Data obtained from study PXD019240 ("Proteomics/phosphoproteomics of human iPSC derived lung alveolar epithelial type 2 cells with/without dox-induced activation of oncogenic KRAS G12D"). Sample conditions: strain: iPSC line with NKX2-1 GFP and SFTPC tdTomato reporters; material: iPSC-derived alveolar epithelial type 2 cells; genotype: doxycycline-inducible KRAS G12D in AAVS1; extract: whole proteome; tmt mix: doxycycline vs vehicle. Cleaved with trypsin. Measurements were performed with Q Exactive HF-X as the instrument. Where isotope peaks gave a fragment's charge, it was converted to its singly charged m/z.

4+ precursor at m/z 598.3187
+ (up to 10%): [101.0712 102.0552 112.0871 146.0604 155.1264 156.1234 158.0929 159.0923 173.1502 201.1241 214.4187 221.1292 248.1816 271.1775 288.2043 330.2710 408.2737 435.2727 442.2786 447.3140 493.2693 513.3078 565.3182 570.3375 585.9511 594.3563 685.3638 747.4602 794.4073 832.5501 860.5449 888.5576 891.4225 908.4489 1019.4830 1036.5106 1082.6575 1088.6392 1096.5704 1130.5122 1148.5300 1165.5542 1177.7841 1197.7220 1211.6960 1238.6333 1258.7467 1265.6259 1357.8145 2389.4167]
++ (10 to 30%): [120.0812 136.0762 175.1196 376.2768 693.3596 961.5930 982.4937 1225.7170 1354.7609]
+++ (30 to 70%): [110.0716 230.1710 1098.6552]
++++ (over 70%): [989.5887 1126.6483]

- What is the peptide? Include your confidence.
  (tmt)-C(cam)K(tmt)IEHVEQNTEEFLR (99%)

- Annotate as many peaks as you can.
  175.1196,y1
288.2043,y2
435.2727,y3
693.3596,y5
794.4073,y6
908.4489,y7
1036.5106,y8
1165.5542,y9
747.4602,b2
860.5449,b3
989.5887,b4
1126.6483,b5
1225.7170,b6
1354.7609,b7
158.0929,y1-NH3
271.1775,y2-NH3
891.4225,y7-NH3
1019.4830,y8-NH3
1148.5300,y9-NH3
832.5501,a3
961.5930,a4
1098.6552,a5
1197.7220,a6
101.0712,Q immonium
102.0552,E immonium
110.0716,H immonium
112.0871,R-NH3 immonium
120.0812,F immonium
230.1710,tag ion

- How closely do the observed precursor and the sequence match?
  Against the calculated m/z of 598.3189, the error is -0.4 ppm.

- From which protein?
  Protein mono-ADP-ribosyltransferase PARP4 (PARP4, Q9UKK3), residues 380 to 394.

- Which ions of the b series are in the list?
  b2, b3, b4, b5, b6 and b7.